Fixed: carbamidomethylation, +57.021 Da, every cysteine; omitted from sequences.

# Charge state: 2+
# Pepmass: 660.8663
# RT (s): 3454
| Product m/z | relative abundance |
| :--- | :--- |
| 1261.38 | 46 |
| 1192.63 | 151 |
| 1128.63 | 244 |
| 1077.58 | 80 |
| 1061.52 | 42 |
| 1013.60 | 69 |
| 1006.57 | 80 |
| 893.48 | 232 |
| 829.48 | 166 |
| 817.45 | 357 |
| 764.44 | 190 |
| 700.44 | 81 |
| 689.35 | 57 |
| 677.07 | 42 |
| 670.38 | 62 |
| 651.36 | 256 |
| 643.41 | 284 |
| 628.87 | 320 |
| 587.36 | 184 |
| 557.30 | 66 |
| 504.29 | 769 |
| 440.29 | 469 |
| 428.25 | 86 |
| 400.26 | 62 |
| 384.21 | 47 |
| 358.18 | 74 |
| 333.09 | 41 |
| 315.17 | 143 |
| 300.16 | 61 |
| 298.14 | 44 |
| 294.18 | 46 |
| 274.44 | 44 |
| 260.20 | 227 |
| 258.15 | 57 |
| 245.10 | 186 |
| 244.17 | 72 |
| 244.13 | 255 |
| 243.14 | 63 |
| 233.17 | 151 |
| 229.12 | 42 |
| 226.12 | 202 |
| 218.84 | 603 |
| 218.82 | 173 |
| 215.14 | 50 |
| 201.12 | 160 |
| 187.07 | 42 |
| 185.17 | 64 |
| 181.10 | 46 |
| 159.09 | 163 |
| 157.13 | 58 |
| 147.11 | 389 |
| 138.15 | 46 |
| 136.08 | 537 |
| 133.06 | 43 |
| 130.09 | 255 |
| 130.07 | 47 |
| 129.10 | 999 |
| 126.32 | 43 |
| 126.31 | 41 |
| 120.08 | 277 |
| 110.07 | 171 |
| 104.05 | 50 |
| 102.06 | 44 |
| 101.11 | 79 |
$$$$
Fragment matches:
m/z 147.11: y1
m/z 260.20: y2
m/z 504.29: y4
m/z 651.36: y5
m/z 764.44: y6
m/z 893.48: y7
m/z 1006.57: y8
m/z 1192.63: y10
m/z 244.13: b2
m/z 315.17: b3
m/z 428.25: b4
m/z 557.30: b5
m/z 670.38: b6
m/z 817.45: b7
m/z 1061.52: b9
m/z 129.10: y1-H2O
m/z 130.09: y1-NH3
m/z 440.29: y4-CH4SO
m/z 587.36: y5-CH4SO
m/z 700.44: y6-CH4SO
m/z 829.48: y7-CH4SO
m/z 1013.60: y9-CH4SO
m/z 1128.63: y10-CH4SO
m/z 226.12: b2-H2O
m/z 298.14: b3-NH3
m/z 101.11: a1
m/z 400.26: a4
m/z 628.87: precursor-CH4SO++
m/z 187.07: internal DA
m/z 215.14: internal LE-CO
m/z 243.14: internal LE
m/z 245.10: internal PM(+15.99)
m/z 300.16: internal DAL
m/z 358.18: internal PM(+15.99)L
m/z 102.06: imm(E)
m/z 104.05: imm(M)
m/z 120.08: imm(F)
Proposed peptide: KDALELFPM(+15.99)LK, probability 99%
Modifications: oxidation on M9
Chemical formula: C61H101N13O17S
Calculated monoisotopic mass: 1319.7159 Da
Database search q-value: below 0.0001
Protein: Glycerol-3-phosphate dehydrogenase (Gpo1, Q7K569)
Residues: 192-202
Residues the ladder does not order: P8-M9

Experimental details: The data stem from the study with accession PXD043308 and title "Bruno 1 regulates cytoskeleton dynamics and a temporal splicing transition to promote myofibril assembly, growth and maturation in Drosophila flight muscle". Source organism: Drosophila melanogaster. Sample conditions: material: flight muscle. Protein digestion was performed with trypsin. Peptides were fragmented with HCD and the spectra were recorded on Q Exactive HF.